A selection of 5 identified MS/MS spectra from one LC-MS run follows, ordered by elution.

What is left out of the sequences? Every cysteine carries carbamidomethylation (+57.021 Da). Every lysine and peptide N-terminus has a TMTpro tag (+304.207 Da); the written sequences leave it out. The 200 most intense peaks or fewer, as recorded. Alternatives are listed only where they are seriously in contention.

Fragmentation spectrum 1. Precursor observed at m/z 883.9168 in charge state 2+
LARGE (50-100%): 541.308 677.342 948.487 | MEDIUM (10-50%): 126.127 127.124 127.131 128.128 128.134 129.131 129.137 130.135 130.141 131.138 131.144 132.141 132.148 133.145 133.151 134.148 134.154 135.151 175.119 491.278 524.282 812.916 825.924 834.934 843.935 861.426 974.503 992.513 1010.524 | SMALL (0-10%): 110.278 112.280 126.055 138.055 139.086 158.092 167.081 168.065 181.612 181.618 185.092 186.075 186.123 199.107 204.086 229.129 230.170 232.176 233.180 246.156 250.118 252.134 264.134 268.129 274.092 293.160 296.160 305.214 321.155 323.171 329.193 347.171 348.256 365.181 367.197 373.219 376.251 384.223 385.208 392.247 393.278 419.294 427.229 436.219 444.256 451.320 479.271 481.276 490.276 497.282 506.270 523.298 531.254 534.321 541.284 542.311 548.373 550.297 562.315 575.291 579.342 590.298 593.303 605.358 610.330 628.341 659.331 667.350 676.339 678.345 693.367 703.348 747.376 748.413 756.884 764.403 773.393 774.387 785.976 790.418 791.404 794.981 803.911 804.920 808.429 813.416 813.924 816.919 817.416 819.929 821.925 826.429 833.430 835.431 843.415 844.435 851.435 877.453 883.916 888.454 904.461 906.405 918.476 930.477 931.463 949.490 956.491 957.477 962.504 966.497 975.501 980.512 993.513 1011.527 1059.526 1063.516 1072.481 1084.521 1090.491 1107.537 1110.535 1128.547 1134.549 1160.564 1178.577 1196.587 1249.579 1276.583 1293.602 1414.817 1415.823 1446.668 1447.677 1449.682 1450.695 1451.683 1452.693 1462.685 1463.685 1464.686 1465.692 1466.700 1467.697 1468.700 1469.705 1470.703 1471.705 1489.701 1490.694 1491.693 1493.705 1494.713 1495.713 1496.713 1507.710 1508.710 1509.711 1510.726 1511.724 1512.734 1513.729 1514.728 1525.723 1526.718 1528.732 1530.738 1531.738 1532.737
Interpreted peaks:
mz,ion
175.119,y1
246.156,y2
444.256,y4
541.308,y5
906.405,y8
1090.491,y10
376.251,b1
491.278,b2
562.315,b3
677.342,b4
774.387,b5
861.426,b6
1059.526,b8
158.092,y1-NH3
229.129,y2-NH3
329.193,y3-H2O
427.229,y4-NH3
523.298,y5-H2O
524.282,y5-NH3
610.330,y6-H3PO4
808.429,y8-H3PO4
992.513,y10-H3PO4
1072.481,y10-H2O
1107.537,y11-H3PO4
1178.577,y12-H3PO4
1293.602,y13-H3PO4
659.331,b4-H2O
843.415,b6-H2O
1128.547,b9-H3PO4
348.256,a1
534.321,a3
833.430,a6
834.934,p-H3PO4^2+
883.916,p^2+
167.081,int. PS-H2O
185.092,int. PS
199.107,int. PT
296.160,int. PPT
367.197,int. PPTA
305.214,intact tag
126.127,tag reporter
127.124,tag reporter
127.131,tag reporter
128.128,tag reporter
128.134,tag reporter
129.131,tag reporter
129.137,tag reporter
130.135,tag reporter
130.141,tag reporter
131.138,tag reporter
131.144,tag reporter
132.141,tag reporter
132.148,tag reporter
133.145,tag reporter
133.151,tag reporter
134.148,tag reporter
134.154,tag reporter
135.151,tag reporter
542.311,y5 isotope
678.345,b4 isotope
835.431,p-H3PO4^2+ isotope
993.513,y10-H3PO4 isotope
Possible identities: {"ADADPSPTS(+79.97)PPTAR": "95%"}
Protein: Uridine-cytidine kinase-like 1 (UCKL1, Q9NWZ5)

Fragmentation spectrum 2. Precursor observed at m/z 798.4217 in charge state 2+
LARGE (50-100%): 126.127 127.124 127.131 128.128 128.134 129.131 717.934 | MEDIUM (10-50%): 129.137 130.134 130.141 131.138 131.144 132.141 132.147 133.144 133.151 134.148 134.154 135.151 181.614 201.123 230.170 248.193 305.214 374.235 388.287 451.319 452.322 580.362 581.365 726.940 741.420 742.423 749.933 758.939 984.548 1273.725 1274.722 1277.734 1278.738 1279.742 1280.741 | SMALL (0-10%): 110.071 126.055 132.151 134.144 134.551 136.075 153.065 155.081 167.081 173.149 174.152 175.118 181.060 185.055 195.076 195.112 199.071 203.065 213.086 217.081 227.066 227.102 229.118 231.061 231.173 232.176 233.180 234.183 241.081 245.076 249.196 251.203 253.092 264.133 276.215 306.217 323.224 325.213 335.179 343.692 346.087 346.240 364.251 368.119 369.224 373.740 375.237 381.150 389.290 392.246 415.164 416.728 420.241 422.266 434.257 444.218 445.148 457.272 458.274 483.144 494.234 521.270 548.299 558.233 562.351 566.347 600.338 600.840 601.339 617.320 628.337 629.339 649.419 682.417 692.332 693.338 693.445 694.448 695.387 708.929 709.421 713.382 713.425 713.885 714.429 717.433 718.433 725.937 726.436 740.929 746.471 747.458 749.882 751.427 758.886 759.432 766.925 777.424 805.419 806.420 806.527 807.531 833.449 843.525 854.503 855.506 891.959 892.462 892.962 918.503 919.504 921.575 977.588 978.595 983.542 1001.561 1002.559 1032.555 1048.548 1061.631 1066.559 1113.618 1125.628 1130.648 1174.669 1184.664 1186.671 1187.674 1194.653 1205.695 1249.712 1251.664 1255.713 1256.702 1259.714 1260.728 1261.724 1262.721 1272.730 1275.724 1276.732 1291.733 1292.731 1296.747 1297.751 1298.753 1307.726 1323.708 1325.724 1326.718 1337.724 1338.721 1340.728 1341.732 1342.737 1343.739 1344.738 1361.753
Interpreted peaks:
mz,ion
451.319,y1
580.362,y2
693.445,y3
806.527,y4
977.588,y6
562.351,y2-H2O
521.270,b2-H3PO4
692.332,b4-H3PO4
805.419,b5-H3PO4
918.503,b6-H3PO4
444.218,a1
305.214,intact tag
126.127,tag reporter
127.124,tag reporter
127.131,tag reporter
128.128,tag reporter
128.134,tag reporter
129.131,tag reporter
129.137,tag reporter
130.134,tag reporter
130.141,tag reporter
131.138,tag reporter
131.144,tag reporter
132.141,tag reporter
132.147,tag reporter
132.151,tag reporter
133.144,tag reporter
133.151,tag reporter
134.144,tag reporter
134.148,tag reporter
134.154,tag reporter
135.151,tag reporter
306.217,intact tag isotope
452.322,y1 isotope
581.365,y2 isotope
694.448,y3 isotope
806.420,b5-H3PO4 isotope
919.504,b6-H3PO4 isotope
Possible identities: {"S(+79.97)M(+15.99)GNLLEK": "90%"}
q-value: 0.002; Protein: Plakophilin-2 (PKP2, Q99959)

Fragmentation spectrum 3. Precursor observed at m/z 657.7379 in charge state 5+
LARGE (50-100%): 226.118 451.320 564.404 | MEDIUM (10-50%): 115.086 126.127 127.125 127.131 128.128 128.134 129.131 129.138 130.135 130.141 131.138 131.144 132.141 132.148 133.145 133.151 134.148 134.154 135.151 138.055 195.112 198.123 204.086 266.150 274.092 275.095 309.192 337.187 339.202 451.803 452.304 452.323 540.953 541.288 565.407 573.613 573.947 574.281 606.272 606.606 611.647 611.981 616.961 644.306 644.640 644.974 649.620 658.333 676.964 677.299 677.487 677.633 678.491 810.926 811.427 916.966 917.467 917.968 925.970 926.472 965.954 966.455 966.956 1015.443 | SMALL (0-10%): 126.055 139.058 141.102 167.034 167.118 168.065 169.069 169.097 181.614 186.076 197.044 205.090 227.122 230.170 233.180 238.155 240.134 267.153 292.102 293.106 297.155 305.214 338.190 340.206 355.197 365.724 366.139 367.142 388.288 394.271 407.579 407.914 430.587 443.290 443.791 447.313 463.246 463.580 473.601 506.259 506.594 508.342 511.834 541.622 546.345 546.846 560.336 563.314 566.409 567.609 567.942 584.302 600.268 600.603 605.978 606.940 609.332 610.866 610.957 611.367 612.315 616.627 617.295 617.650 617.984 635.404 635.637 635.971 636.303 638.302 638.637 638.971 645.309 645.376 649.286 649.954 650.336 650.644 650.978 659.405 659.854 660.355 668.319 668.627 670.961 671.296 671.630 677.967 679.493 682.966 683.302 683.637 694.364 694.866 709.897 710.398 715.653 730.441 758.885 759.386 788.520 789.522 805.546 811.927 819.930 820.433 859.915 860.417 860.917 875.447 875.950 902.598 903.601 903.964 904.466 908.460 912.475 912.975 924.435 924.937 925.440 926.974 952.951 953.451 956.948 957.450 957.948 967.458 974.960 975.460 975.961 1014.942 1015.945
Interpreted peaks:
mz,ion
451.320,y1
564.404,y2
677.487,y3
805.546,y4
902.598,y5
451.803,y5^2+
447.313,b2^2+
511.834,b3^2+
659.854,b5^2+
606.272,b9^3+
649.286,b10^3+
682.966,b11^3+
788.520,y4-NH3
443.290,y5-NH3^2+
546.345,b4-H3PO4^2+
610.866,b5-H3PO4^2+
694.364,b6-H3PO4^2+
758.885,b7-H3PO4^2+
859.915,b9-H3PO4^2+
924.435,b10-H3PO4^2+
974.960,b11-H3PO4^2+
1014.942,b11-H2O^2+
1015.443,b11-NH3^2+
240.134,int. PAA
266.150,int. PPA
297.155,int. APQ
337.187,int. PPAA
339.202,int. PQL
305.214,intact tag
126.127,tag reporter
127.125,tag reporter
127.131,tag reporter
128.128,tag reporter
128.134,tag reporter
129.131,tag reporter
129.138,tag reporter
130.135,tag reporter
130.141,tag reporter
131.138,tag reporter
131.144,tag reporter
132.141,tag reporter
132.148,tag reporter
133.145,tag reporter
133.151,tag reporter
134.148,tag reporter
134.154,tag reporter
135.151,tag reporter
267.153,int. PPA isotope
338.190,int. PPAA isotope
340.206,int. PQL isotope
443.791,y5-NH3^2+ isotope
452.304,y5^2+ isotope
452.323,y1 isotope
546.846,b4-H3PO4^2+ isotope
565.407,y2 isotope
566.409,y2 2nd isotope
606.606,b9^3+ isotope
606.940,b9^3+ 2nd isotope
611.367,b5-H3PO4^2+ isotope
649.620,b10^3+ isotope
649.954,b10^3+ 2nd isotope
660.355,b5^2+ isotope
678.491,y3 isotope
679.493,y3 2nd isotope
683.302,b11^3+ isotope
683.637,b11^3+ 2nd isotope
694.866,b6-H3PO4^2+ isotope
759.386,b7-H3PO4^2+ isotope
789.522,y4-NH3 isotope
860.417,b9-H3PO4^2+ isotope
860.917,b9-H3PO4^2+ 2nd isotope
903.601,y5 isotope
924.937,b10-H3PO4^2+ isotope
925.440,b10-H3PO4^2+ 2nd isotope
975.460,b11-H3PO4^2+ isotope
975.961,b11-H3PO4^2+ 2nd isotope
1015.945,b11-NH3^2+ isotope
Possible identities: {"KRES(+79.97)ES(+79.97)ESDETPPAAPQLIK": "98%"}
Protein: H/ACA ribonucleoprotein complex subunit DKC1 (DKC1, O60832)

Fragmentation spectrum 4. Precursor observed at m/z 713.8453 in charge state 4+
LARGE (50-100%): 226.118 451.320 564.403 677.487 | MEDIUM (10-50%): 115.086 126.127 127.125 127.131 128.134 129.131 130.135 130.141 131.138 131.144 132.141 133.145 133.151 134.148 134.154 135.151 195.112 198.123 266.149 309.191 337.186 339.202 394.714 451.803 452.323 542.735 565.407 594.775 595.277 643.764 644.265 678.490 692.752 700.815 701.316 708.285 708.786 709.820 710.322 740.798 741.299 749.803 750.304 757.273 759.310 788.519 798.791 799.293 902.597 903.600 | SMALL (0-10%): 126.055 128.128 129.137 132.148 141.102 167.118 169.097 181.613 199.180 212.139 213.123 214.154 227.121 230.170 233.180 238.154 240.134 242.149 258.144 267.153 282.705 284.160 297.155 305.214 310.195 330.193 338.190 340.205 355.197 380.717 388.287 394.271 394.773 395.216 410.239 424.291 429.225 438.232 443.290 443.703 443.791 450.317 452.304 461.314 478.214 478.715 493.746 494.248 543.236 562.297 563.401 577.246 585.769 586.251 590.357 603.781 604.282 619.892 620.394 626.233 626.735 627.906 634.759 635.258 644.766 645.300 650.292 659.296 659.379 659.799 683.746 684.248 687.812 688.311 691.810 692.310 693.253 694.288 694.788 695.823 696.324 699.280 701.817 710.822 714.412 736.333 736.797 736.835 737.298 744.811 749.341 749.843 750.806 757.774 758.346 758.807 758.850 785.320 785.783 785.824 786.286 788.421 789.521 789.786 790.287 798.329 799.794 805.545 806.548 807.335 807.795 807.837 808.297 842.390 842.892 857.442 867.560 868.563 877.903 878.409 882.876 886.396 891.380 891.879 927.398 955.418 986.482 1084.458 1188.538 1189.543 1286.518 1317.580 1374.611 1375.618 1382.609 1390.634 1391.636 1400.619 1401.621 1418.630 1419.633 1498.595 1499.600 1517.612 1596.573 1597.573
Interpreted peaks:
mz,ion
451.320,y1
564.403,y2
282.705,y2^2+
677.487,y3
805.545,y4
902.597,y5
451.803,y5^2+
619.892,y9^2+
461.314,b1
590.357,b2
886.396,b4
443.703,b4^2+
692.752,b8^2+
757.273,b9^2+
807.795,b10^2+
788.519,y4-NH3
443.290,y5-NH3^2+
659.379,b3-H3PO4
330.193,b3-H3PO4^2+
788.421,b4-H3PO4
394.714,b4-H3PO4^2+
955.418,b5-H3PO4
478.214,b5-H3PO4^2+
1084.458,b6-H3PO4
542.735,b6-H3PO4^2+
586.251,b7-H3PO4^2+
626.233,b7-H2O^2+
1286.518,b8-H3PO4
643.764,b8-H3PO4^2+
683.746,b8-H2O^2+
708.285,b9-H3PO4^2+
1596.573,b10-H2O
758.807,b10-H3PO4^2+
798.791,b10-H2O^2+
807.335,b11-H3PO4^2+
891.380,b13-H3PO4^2+
141.102,int. PA-CO
167.118,int. PP-CO
169.097,int. PA
195.112,int. PP
198.123,int. PQ-CO
214.154,int. QL-CO
226.118,int. PQ
240.134,int. PAA
242.149,int. QL
266.149,int. PPA
297.155,int. APQ
337.186,int. PPAA
339.202,int. PQL
410.239,int. APQL
562.297,int. PPAAPQ
305.214,intact tag
126.127,tag reporter
127.125,tag reporter
127.131,tag reporter
128.128,tag reporter
128.134,tag reporter
129.131,tag reporter
129.137,tag reporter
130.135,tag reporter
130.141,tag reporter
131.138,tag reporter
131.144,tag reporter
132.141,tag reporter
132.148,tag reporter
133.145,tag reporter
133.151,tag reporter
134.148,tag reporter
134.154,tag reporter
135.151,tag reporter
227.121,int. PQ isotope
267.153,int. PPA isotope
338.190,int. PPAA isotope
340.205,int. PQL isotope
395.216,b4-H3PO4^2+ isotope
443.791,y5-NH3^2+ isotope
452.304,y5^2+ isotope
452.323,y1 isotope
478.715,b5-H3PO4^2+ isotope
543.236,b6-H3PO4^2+ isotope
565.407,y2 isotope
620.394,y9^2+ isotope
626.735,b7-H2O^2+ isotope
644.265,b8-H3PO4^2+ isotope
644.766,b8-H3PO4^2+ 2nd isotope
678.490,y3 isotope
684.248,b8-H2O^2+ isotope
693.253,b8^2+ isotope
708.786,b9-H3PO4^2+ isotope
757.774,b9^2+ isotope
759.310,b10-H3PO4^2+ isotope
789.521,y4-NH3 isotope
799.293,b10-H2O^2+ isotope
799.794,b10-H2O^2+ 2nd isotope
806.548,y4 isotope
807.837,b11-H3PO4^2+ isotope
808.297,b10^2+ isotope
891.879,b13-H3PO4^2+ isotope
903.600,y5 isotope
1597.573,b10-H2O isotope
Possible identities: {"RES(+79.97)ES(+79.97)ESDETPPAAPQLIK": "99%"}
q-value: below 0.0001; Protein: H/ACA ribonucleoprotein complex subunit DKC1 (DKC1, O60832)

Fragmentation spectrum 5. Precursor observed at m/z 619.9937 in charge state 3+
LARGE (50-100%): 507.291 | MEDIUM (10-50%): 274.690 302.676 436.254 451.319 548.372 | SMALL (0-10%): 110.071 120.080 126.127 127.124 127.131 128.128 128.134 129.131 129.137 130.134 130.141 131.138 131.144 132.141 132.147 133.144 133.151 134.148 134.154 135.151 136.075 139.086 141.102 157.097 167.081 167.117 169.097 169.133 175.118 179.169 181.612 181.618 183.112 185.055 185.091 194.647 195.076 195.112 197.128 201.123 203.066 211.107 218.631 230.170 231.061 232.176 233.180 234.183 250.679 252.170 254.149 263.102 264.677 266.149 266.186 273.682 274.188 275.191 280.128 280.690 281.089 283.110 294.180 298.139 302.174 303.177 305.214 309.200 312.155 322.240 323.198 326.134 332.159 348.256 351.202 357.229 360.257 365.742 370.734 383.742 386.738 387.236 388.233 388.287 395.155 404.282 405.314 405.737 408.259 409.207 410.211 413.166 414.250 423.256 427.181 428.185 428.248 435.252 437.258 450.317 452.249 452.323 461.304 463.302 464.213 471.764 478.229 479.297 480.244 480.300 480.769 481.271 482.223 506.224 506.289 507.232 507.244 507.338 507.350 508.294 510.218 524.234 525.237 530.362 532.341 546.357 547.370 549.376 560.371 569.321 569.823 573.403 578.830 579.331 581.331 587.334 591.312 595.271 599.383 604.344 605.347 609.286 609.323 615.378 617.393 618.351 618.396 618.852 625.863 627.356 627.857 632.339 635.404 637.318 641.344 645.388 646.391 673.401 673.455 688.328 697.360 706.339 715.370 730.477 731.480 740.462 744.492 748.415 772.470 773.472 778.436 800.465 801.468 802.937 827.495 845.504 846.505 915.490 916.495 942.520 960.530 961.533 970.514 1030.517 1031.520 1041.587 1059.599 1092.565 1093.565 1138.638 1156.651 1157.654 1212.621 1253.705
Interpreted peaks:
mz,ion
451.319,y1
548.372,y2
274.690,y2^2+
715.370,y3
436.254,b1
507.291,b2
604.344,b3
800.465,b5
915.490,b6
1030.517,b7
530.362,y2-H2O
617.393,y3-H3PO4
697.360,y3-H2O
309.200,y3-H3PO4^2+
730.477,y4-H3PO4
365.742,y4-H3PO4^2+
845.504,y5-H3PO4
423.256,y5-H3PO4^2+
960.530,y6-H3PO4
480.769,y6-H3PO4^2+
1059.599,y7-H3PO4
1156.651,y8-H3PO4
578.830,y8-H3PO4^2+
1253.705,y9-H3PO4
627.356,y9-H3PO4^2+
1212.621,b9-H3PO4
408.259,a1
479.297,a2
772.470,a5
587.334,p-H3PO4^3+
141.102,int. AP-CO
167.117,int. PP-CO
169.097,int. AP
169.133,int. PV-CO
195.112,int. PP
197.128,int. PV
203.066,int. DD-CO
231.061,int. DD
266.149,int. APP
281.089,int. LS(+79.97)
294.180,int. PPV
312.155,int. PVD
409.207,int. PPVD
427.181,int. PVDD
524.234,int. PPVDD
637.318,int. PPVDDL
305.214,intact tag
126.127,tag reporter
127.124,tag reporter
127.131,tag reporter
128.128,tag reporter
128.134,tag reporter
129.131,tag reporter
129.137,tag reporter
130.134,tag reporter
130.141,tag reporter
131.138,tag reporter
131.144,tag reporter
132.141,tag reporter
132.147,tag reporter
133.144,tag reporter
133.151,tag reporter
134.148,tag reporter
134.154,tag reporter
135.151,tag reporter
275.191,y2^2+ isotope
410.211,int. PPVD isotope
428.185,int. PVDD isotope
437.258,b1 isotope
452.323,y1 isotope
480.300,a2 isotope
481.271,y6-H3PO4^2+ isotope
508.294,b2 isotope
525.237,int. PPVDD isotope
549.376,y2 isotope
579.331,y8-H3PO4^2+ isotope
605.347,b3 isotope
618.396,y3-H3PO4 isotope
627.857,y9-H3PO4^2+ isotope
731.480,y4-H3PO4 isotope
773.472,a5 isotope
801.468,b5 isotope
846.505,y5-H3PO4 isotope
916.495,b6 isotope
961.533,y6-H3PO4 isotope
1031.520,b7 isotope
1157.654,y8-H3PO4 isotope
Possible identities: {"MAPPVDDLS(+79.97)PK": "99%"}
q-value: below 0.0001; Protein: PHD finger protein 3 (PHF3, Q92576)

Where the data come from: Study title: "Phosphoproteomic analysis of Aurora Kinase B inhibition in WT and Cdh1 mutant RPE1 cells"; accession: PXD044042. Origin (species): Homo sapiens. Recorded for this sample: strain: RPE1; material: cells; tmt mix: wild type and Cdh1 mutant, barasertib and untreated. The peptides result from digestion with trypsin. Peptides were fragmented with HCD and the spectra were recorded on Orbitrap Eclipse.